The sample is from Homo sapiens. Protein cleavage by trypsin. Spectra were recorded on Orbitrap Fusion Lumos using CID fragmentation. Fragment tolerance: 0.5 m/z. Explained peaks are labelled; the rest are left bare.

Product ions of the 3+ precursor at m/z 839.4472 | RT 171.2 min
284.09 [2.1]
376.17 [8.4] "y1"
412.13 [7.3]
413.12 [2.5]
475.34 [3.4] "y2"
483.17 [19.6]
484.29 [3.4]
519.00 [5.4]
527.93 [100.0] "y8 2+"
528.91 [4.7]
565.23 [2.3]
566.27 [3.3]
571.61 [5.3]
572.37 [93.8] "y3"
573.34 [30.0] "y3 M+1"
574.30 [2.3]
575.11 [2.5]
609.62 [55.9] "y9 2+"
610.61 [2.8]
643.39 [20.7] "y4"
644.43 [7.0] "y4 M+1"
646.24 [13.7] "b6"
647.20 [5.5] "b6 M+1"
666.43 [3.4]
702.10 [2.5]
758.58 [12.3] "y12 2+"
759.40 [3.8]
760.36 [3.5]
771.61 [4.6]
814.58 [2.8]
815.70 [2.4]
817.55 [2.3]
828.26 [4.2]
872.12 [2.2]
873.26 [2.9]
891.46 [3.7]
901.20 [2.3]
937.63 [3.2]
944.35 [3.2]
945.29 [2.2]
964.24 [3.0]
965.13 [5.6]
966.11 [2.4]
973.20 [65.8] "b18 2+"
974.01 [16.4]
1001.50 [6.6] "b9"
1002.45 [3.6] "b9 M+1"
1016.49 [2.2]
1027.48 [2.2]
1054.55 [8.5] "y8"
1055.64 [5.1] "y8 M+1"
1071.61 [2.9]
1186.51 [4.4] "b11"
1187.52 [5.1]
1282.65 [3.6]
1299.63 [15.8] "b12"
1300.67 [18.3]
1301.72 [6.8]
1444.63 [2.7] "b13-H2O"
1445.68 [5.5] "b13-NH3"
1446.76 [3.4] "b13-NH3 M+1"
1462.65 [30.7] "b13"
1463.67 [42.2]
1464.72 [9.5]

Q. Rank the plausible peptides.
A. DGTVLC(+57.02)ELINALYPEGQAPVK(+229.16)
Conf.: near certain

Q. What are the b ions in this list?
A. b6, b9, b11, b12, b13 and b18.

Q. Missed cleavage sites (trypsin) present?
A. None.

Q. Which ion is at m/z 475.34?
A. m/z 475.34 is y2: the last 2 residues (VK), charge 1+.

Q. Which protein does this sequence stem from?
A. Transgelin-2 (TAGLN2, P37802), residues 58 to 78.